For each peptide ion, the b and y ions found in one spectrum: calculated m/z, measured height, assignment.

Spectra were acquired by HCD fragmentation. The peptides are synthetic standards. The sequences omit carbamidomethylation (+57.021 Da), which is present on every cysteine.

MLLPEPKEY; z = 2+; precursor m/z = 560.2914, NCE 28
182.081	40	y1
245.132	819	b2
358.216	180	b3
381.687	270	y6(2+)
438.229	190	y7(2+)
439.219	10	y3
536.271	450	y4
665.314	30	y5
762.367	999	y6
875.451	240	y7
938.502	20	b8
988.535	40	y8

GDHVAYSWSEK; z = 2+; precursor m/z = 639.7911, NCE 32
147.113	150	y1
276.155	80	y2
310.115	999	b3
322.145	20	b6(2+)
363.187	270	y3
409.183	300	b4
480.220	200	b5
549.267	110	y4
553.767	320	y9(2+)
611.280	30	y10(2+)
636.299	210	y5
643.283	80	b6
730.315	70	b7
799.362	240	y6
870.399	859	y7
916.395	20	b8
969.468	360	y8
1003.427	20	b9
1106.526	10	y9
1132.469	10	b10

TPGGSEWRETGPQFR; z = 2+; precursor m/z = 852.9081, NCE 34
175.119	999	y1
199.108	176	b2
256.129	59	b3
322.187	118	y2
529.225	59	b6
547.299	176	y4
588.799	764	y9(2+)
604.320	411	y5
705.368	529	y6
725.347	118	y12(2+)
753.858	353	y13(2+)
802.384	353	y14(2+)
834.410	470	y7
871.406	59	b8
1000.448	118	b9
1158.517	118	b11
1383.629	59	b13
1530.697	59	b14

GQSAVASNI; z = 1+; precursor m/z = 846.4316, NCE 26
186.087	90	b2
246.145	120	y2
273.119	180	b3
333.177	140	y3
344.156	529	b4
404.214	270	y4
443.225	999	b5
503.282	380	y5
514.262	739	b6
574.320	110	y6
601.294	490	b7
661.352	170	y7
715.337	280	b8

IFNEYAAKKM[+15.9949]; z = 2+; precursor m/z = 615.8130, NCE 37
166.053	410	y1
261.160	699	b2
294.148	999	y2
364.194	60	y6(2+)
375.203	320	b3
422.243	789	y3
428.715	40	y7(2+)
485.737	110	y8(2+)
493.280	719	y4
504.245	90	b4
559.271	130	y9(2+)
564.317	889	y5
727.381	679	y6
856.423	260	y7
970.466	340	y8
1117.535	70	y9

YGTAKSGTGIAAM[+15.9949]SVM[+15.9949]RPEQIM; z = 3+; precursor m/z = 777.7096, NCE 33
150.058	549	y1
221.092	220	b2
263.142	430	y2
322.140	240	b3
393.177	190	b4
412.201	90	b9(2+)
468.743	190	b10(2+)
504.261	529	b11(2+)
521.272	270	b5
539.780	290	b12(2+)
608.304	240	b6
613.298	120	b13(2+)
617.296	120	y5
665.325	120	b7
766.373	170	b8
773.397	390	y6
823.394	969	b9
920.433	480	y7
936.479	999	b10
970.964	440	b19(2+)
1007.516	669	b11
1019.501	160	y8
1034.993	669	b20(2+)
1078.553	519	b12
1106.533	460	y9
1253.569	170	y10
1324.606	120	y11

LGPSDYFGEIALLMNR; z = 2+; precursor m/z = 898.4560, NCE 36
171.113	20	b2
175.119	190	y1
289.162	110	y2
420.202	210	y3
470.225	50	b5
533.286	260	y4
646.370	190	y5
717.408	380	y6
780.356	10	b7
830.492	380	y7
959.534	150	y8
1016.556	999	y9
1163.624	679	y10
1326.688	320	y11
1441.714	110	y12
1528.746	90	y13
1625.799	10	y14

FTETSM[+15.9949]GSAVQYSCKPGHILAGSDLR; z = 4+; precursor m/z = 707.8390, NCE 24
175.119	24	y1
249.123	714	b2
288.203	999	y2
378.166	119	b3
479.214	166	b4
504.265	48	y14(3+)
547.283	214	y5
558.619	95	y15(3+)
566.246	48	b5
568.315	95	y11(2+)
601.305	95	y16(3+)
618.321	380	y6
632.362	48	y12(2+)
634.328	95	y17(3+)
658.007	48	y18(3+)
662.289	95	b18(3+)
687.018	71	y19(3+)
699.984	95	b19(3+)
706.025	357	y20(3+)
712.377	143	y13(2+)
713.281	48	b6
731.405	452	y7
737.678	48	b20(3+)
755.037	309	y21(3+)
755.893	452	y14(2+)
761.358	48	b21(3+)
784.047	619	y22(3+)
817.730	738	y23(3+)
837.425	595	y15(2+)
844.489	71	y8
847.718	119	b24(3+)
857.335	48	b8
860.744	714	y24(3+)
894.427	214	y25(3+)
901.454	452	y16(2+)
928.372	119	b9
950.989	166	y17(2+)
986.507	95	y18(2+)
992.930	48	b18(2+)
1027.440	48	b10
1058.534	119	y20(2+)
1135.622	71	y11
1155.499	48	b11
1175.568	24	y22(2+)

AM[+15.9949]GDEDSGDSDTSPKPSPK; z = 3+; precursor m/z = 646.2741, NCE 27
219.080	210	b2
244.166	20	y2
276.101	40	b3
327.203	20	y6(2+)
370.719	10	y7(2+)
391.128	40	b4
421.243	50	y8(2+)
428.250	40	y4
520.171	30	b5
522.272	50	y10(2+)
579.786	20	y11(2+)
608.296	100	y12(2+)
635.198	20	b6
651.812	200	y13(2+)
653.398	70	y6
709.326	200	y14(2+)
740.430	30	y7
773.847	160	y15(2+)
831.360	70	y16(2+)
841.478	40	y8
859.871	999	y17(2+)
956.505	10	y9
1043.537	30	y10
1215.585	10	y12